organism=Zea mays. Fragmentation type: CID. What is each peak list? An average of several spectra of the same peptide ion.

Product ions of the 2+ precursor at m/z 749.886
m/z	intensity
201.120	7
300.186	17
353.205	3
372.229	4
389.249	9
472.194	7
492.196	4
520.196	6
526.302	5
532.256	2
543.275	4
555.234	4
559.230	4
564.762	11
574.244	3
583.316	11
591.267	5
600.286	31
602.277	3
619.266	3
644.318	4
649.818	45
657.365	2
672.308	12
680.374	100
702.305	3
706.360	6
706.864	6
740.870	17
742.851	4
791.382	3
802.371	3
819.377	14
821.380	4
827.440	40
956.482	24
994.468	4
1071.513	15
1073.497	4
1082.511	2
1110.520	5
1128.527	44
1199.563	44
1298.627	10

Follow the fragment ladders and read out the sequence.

The uncharged mass of the precursor at m/z 749.886 (2+) is 1497.757 Da.

y ladder from the C-terminus, baseline water + proton = 19.018:
y? 389.249: +370.231 = an unassigned stretch
y? 526.302: +137.053 = H
y? 583.316: +57.014 = G
y? 680.374: +97.058 = P
y? 827.440: +147.066 = F
y? 956.482: +129.042 = E
y? 1071.513: +115.031 = D
y? 1128.527: +57.014 = G
y? 1199.563: +71.036 = A
y? 1298.627: +99.064 = V
From the end of the y ladder to the whole peptide (MH+): 200.14 = an unassigned stretch

b ladder, starting at 1.007 for a proton, read from the N-terminus:
b2 201.120: +200.113 = a gap that may be L/I + S, or T + V (this step gives no order)
b3 300.186: +99.066 = V
b? 543.275: +243.089 = a gap that may be D + Q, or E + N, or G + W (this step gives no order)
b? 672.308: +129.033 = E
b? 819.377: +147.069 = F

Sequence with mass gaps: (200.113 Da)VAGDEFPGH(370.231 Da).

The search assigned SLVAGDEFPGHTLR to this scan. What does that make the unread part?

The gap of 200.113 is SL, calculated 200.116.
The gap of 370.231 is TLR, calculated 370.233.
Total: 1497.758 Da calculated, 1497.757 Da from the precursor.

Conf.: near certain
Annotated peaks:
201.120,b2+
300.186,b3+
389.249,y3+
526.302,y4+
543.275,b6+
564.762,y10++
583.316,y5+
600.286,y11++
644.318,a7+
649.818,y12++
672.308,b7+
680.374,y6+
706.360,y13++
706.864,y13++ isotope
740.870,precursor-H2O++
791.382,a8+
819.377,b8+
827.440,y7+
956.482,y8+
1071.513,y9+
1128.527,y10+
1199.563,y11+
1298.627,y12+